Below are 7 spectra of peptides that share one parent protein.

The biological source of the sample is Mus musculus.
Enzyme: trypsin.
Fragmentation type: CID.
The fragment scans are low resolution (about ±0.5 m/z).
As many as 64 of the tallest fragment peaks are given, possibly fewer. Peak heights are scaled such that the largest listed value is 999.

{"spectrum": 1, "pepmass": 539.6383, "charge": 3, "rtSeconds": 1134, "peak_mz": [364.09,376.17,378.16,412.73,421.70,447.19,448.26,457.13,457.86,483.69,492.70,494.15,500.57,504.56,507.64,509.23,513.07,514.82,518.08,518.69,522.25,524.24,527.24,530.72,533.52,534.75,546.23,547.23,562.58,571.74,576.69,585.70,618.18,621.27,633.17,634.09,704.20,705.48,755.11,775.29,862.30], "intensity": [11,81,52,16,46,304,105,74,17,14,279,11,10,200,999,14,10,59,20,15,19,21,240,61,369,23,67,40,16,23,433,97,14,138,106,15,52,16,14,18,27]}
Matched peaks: 376.17 y1 +K[+229.1629], 447.19 y2 +A, 546.23 y3 +V, 633.17 y4 +S, 704.20 y5 +A, 862.30 y7 +SA, 378.16 b5^2, 421.70 b6^2 +S, 457.13 b7^2 +A, 492.70 b8^2 +A, 585.70 b10^2 +SV, 621.27 b11^2 +A, 576.69 b10-H2O^2, 533.52 prec-H2O^3, 448.26 y2 isotope, 634.09 y4 isotope
Putative peptide: [+229.1629]-TSEAHSAASVAK[+229.1629] - 99%

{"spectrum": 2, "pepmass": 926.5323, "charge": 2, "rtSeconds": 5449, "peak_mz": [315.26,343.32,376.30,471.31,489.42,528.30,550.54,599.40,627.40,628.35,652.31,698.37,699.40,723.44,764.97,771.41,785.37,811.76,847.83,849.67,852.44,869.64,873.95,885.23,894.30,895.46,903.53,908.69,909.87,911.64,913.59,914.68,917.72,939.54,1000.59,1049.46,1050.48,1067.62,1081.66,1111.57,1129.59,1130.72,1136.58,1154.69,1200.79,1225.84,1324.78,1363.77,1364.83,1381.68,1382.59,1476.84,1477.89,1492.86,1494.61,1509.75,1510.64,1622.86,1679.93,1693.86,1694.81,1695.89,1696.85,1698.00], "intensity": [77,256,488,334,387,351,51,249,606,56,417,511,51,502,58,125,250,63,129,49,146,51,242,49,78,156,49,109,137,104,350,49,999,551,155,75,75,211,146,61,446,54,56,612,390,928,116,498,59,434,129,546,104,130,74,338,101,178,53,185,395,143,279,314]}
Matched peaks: 376.30 y1 +K[+229.1629], 489.42 y2 +L, 652.31 y3 +Y, 723.44 y4 +A, 852.44 y5 +E, 939.54 y6 +S, 1067.62 y7 +Q, 1154.69 y8 +S, 1225.84 y9 +A, 1324.78 y10 +V, 1381.68 y11 +G, 1509.75 y12 +Q, 343.32 b1 +[+229.1629]-L, 471.31 b2 +Q, 528.30 b3 +G, 627.40 b4 +V, 698.37 b5 +A, 785.37 b6 +S, 913.59 b7 +Q, 1000.59 b8 +S, 1129.59 b9 +E, 1200.79 b10 +A, 1363.77 b11 +Y, 1476.84 b12 +L, 1049.46 y7-H2O, 1050.48 y7-NH3, 1136.58 y8-H2O, 1492.86 y12-NH3, 895.46 b7-H2O, 1111.57 b9-H2O, 315.26 a1, 599.40 a4, 917.72 prec-H2O^2, 628.35 b4 isotope, 699.40 b5 isotope, 914.68 b7 isotope, 1130.72 b9 isotope, 1382.59 y11 isotope, 1477.89 b12 isotope, 1510.64 y12 isotope
Putative peptide: [+229.1629]-LQGVASQSEAYLK[+229.1629] - 99%

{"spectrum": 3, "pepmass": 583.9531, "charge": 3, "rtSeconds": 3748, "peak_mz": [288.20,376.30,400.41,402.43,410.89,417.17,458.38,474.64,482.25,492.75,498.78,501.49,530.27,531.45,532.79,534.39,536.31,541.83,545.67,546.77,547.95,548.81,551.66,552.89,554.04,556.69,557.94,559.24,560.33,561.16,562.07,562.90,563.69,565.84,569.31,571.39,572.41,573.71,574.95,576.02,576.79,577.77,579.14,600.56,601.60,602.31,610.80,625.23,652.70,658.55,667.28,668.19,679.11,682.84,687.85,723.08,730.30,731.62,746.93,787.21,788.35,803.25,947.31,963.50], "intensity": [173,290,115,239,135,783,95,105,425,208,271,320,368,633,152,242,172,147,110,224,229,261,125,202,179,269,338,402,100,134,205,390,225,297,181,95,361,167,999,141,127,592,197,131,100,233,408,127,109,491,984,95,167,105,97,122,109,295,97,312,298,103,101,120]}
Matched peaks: 288.20 y2 +LR, 417.17 y3 +E, 530.27 y4 +I, 787.21 y6 +EQ, 947.31 y7 +C[+57.0215], 531.45 y8^2 +N, 803.25 b5, 963.50 b6 +C[+57.0215], 482.25 b6^2, 546.77 b7^2 +E, 610.80 b8^2 +Q, 667.28 b9^2 +I, 658.55 y5 or b9-H2O^2
Putative peptide: [+229.1629]-VAC[+57.0215]ENC[+57.0215]EQIELR - 99%

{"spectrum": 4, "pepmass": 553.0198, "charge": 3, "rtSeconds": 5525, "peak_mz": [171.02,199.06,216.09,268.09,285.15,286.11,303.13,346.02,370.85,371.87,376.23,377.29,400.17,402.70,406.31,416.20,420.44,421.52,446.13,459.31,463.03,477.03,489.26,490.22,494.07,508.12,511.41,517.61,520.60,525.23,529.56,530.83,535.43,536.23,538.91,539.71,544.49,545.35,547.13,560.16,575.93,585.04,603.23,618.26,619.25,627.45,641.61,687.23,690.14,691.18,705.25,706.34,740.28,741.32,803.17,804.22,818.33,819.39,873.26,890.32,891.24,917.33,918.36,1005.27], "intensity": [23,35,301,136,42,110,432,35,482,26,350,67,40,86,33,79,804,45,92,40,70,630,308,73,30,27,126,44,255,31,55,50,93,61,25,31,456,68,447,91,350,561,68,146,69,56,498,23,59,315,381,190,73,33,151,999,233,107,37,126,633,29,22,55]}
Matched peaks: 376.23 y1 +K[+229.1629], 489.26 y2 +L, 618.26 y3 +E, 705.25 y4 +S, 818.33 y5 +L, 917.33 y6 +V, 459.31 y6^2, 603.23 b3 +[+229.1629]-IFL, 740.28 b4 +H, 370.85 b4^2, 420.44 b5^2 +V, 477.03 b6^2 +L, 520.60 b7^2 +S, 585.04 b8^2 +E, 641.61 b9^2 +L, 687.23 y4-H2O, 511.41 b7-H2O^2, 547.13 prec-H2O^3, 377.29 y1 isotope, 619.25 y3 isotope, 706.34 y4 isotope, 741.32 b4 isotope, 819.39 y5 isotope
Putative peptide: [+229.1629]-IFLHVLSELK[+229.1629] - 99%

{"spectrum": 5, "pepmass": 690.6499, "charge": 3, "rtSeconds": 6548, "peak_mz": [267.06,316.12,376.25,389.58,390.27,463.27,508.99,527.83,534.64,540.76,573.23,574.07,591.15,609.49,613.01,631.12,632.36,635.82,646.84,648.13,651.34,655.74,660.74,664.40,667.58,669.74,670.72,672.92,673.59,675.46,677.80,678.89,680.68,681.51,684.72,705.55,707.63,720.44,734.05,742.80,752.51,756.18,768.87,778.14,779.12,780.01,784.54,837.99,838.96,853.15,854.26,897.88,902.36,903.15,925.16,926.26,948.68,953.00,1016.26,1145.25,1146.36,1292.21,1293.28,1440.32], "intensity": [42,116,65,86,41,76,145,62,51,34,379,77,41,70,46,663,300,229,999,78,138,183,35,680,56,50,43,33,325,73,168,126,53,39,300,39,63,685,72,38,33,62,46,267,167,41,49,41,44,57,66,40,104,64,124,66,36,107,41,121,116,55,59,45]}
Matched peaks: 631.12 y5, 316.12 y5^2, 778.14 y6 +F, 389.58 y6^2, 925.16 y7 +F, 463.27 y7^2, 527.83 y8^2 +E, 673.59 y10^2 +EY, 853.15 b5, 1016.26 b6 +Y, 1145.25 b7 +E, 573.23 b7^2, 1292.21 b8 +F, 646.84 b8^2, 720.44 b9^2 +F, 768.87 b10^2 +P, 897.88 b12^2 +EE, 613.01 y5-H2O, 684.72 prec-H2O^3, 779.12 y6 isotope, 926.26 y7 isotope
Putative peptide: [+229.1629]-MFSEEYEFFPEETR - 99%

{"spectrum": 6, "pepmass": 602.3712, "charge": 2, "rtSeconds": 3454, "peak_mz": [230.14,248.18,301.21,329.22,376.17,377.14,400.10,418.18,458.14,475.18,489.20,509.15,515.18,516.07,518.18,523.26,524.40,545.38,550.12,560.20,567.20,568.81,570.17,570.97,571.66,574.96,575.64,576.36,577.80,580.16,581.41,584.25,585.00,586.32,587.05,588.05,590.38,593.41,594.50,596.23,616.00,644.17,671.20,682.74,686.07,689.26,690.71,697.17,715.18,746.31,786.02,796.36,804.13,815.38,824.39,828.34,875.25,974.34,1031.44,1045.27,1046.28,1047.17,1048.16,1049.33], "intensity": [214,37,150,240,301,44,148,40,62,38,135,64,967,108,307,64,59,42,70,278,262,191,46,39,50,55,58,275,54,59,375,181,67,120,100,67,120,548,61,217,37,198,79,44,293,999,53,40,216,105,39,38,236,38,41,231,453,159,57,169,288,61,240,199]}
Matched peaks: 376.17 y1 +K[+229.1629], 489.20 y2 +L, 560.20 y3 +A, 689.26 y4 +E, 875.25 y6 +AD, 329.22 b1 +[+229.1629]-V, 400.10 b2 +A, 515.18 b3 +D, 644.17 b4 +E, 715.18 b5 +A, 828.34 b6 +L, 671.20 y4-H2O, 697.17 b5-H2O, 301.21 a1, 593.41 prec-H2O^2, 377.14 y1 isotope, 516.07 b3 isotope
Putative peptide: [+229.1629]-VADEALK[+229.1629] - 99%

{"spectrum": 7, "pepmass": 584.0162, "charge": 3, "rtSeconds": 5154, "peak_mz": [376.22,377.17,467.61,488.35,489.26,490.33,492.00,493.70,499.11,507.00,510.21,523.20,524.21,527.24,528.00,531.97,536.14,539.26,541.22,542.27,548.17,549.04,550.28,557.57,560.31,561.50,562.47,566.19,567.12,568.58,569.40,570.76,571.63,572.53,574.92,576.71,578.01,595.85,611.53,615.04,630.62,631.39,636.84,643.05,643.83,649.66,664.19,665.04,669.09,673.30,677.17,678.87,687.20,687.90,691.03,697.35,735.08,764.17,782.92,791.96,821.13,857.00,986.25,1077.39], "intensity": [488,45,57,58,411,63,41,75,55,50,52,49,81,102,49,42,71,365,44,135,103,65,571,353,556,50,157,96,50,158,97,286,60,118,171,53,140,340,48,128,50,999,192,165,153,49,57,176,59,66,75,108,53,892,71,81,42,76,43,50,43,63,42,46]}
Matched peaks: 376.22 y1 +K[+229.1629], 489.26 y2 +L, 560.31 y3 +A, 673.30 y4 +I, 1077.39 b7, 539.26 b7^2, 595.85 b8^2 +I, 631.39 b9^2 +A, 542.27 y3-H2O, 687.90 b10^2 or y10^2, 578.01 prec-H2O^3, 490.33 y2 isotope, 561.50 y3 isotope
Putative peptide: [+229.1629]-FVVIDNC[+57.0215]IALK[+229.1629] - 99%

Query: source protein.
E3 ubiquitin-protein ligase TTC3 (Ttc3, O88196).